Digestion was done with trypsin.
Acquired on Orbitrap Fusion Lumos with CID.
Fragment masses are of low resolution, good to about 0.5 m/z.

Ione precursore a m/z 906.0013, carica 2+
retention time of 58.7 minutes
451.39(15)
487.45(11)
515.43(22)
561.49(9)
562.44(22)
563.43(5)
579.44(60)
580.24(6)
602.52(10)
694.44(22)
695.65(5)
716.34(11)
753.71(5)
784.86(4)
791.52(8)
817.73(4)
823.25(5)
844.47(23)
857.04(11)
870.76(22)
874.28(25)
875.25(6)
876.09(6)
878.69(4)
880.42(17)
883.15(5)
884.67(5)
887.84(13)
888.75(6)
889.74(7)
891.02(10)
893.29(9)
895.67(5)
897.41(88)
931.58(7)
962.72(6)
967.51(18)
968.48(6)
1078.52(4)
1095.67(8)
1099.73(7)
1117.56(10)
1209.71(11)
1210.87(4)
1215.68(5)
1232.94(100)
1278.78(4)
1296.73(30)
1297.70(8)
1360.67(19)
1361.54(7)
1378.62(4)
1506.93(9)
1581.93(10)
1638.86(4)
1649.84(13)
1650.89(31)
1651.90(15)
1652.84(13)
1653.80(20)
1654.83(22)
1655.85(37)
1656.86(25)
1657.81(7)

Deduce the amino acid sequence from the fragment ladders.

Neutral mass 1809.988 Da (precursor m/z 906.0013, 2+).

y series, reading in from the C-terminus, initial value water plus a proton (19.018):
y1 451.39: +432.37 = K(+304.21)
y2 579.44: +128.05 = Q
y3 694.44: +115.00 = D
y4 880.42: +185.98 = W
y5 967.51: +87.09 = S
y6 1095.67: +128.16 = Q
y7 1209.71: +114.04 = N
y8 1296.73: +87.02 = S
Going from the last y ion to the whole peptide (MH+): 514.27 = tentatively L/I + P, after taking off the terminal +304.21, order unknown

b-ion series, N-terminus onward, starting at 1.007 (a proton):
b2 515.43: +514.42 = tentatively L/I + P, after taking off the terminal +304.21, order unknown
b3 602.52: +87.09 = S
b4 716.34: +113.82 = N
b5 844.47: +128.13 = Q
b6 931.58: +87.11 = S
b7 1117.56: +185.98 = W
b9 1360.67: +243.11 = tentatively D + Q, or E + N, or G + W, or R + S, order unknown
Taking water and the last b ion from MH+ leaves 432.31 = K(+304.21)

So far the sequence reads {514.42}SNQSWDQK(+304.21), with masses in place of the unread parts.

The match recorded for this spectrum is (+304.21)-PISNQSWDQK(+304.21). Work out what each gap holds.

Gap 514.42 -> (+304.21)-PI (514.344)
Calculated mass 1809.987 Da; observed 1809.988 Da.

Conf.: secure
Fragment matches:
451.39: y1
487.45: a2
515.43: b2
561.49: y2-H2O
562.44: y2-NH3
563.43: y2-NH3 M+1
579.44: y2
580.24: y2 M+1
602.52: b3
694.44: y3
716.34: b4
844.47: b5
880.42: y4
897.41: prec-H2O 2+
931.58: b6
967.51: y5
968.48: y5 M+1
1078.52: y6-NH3
1095.67: y6
1099.73: b7-H2O
1117.56: b7
1209.71: y7
1210.87: y7 M+1
1215.68: b8-NH3
1278.78: y8-H2O
1296.73: y8
1297.70: y8 M+1
1360.67: b9
1361.54: b9 M+1